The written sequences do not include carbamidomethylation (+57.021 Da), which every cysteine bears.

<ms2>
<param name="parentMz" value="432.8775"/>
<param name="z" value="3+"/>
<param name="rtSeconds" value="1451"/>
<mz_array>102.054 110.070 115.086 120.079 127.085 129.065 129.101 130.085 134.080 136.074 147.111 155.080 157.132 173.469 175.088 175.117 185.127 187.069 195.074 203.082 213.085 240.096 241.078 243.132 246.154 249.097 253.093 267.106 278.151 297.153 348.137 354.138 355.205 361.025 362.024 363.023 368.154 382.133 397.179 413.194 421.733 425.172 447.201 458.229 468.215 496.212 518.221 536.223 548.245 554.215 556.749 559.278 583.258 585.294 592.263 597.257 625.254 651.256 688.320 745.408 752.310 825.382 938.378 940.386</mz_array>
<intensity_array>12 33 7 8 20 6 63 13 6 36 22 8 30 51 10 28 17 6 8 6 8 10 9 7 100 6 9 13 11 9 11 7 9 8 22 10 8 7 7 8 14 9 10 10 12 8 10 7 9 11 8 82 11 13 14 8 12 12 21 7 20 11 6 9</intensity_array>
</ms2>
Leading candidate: IAATDHEPTDAR, 99%
Mods: none
Monoisotopic mass: 1295.6106 Da
Precursor error: +0.1 ppm
Share of listed intensity explained: 40%
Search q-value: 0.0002
Observed mass: 1295.611 Da
Order not shown by the fragments: A3-D5, P8-D10
Assigned peaks: 102.054 -> E immonium; 110.070 -> H immonium; 157.132 -> a(2); 175.117 -> y(1); 185.127 -> b(2); 246.154 -> y(2); 354.138 -> internal-TDH; 382.133 -> internal-DHE; 413.194 -> y(7)²⁺; 425.172 -> internal-ATDH; 556.749 -> y(10)²⁺; 559.278 -> y(5); 583.258 -> y(11)-H2O²⁺; 592.263 -> y(11)²⁺; 688.320 -> y(6); 825.382 -> y(7)

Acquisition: Sample source (organism): Labeo rohita. Experimental condition: material: intestine tissue; treatment: vehicle (PBS injection); time: 48 hours post infection. Digest: trypsin. Instrument: Orbitrap Fusion; fragmentation: HCD.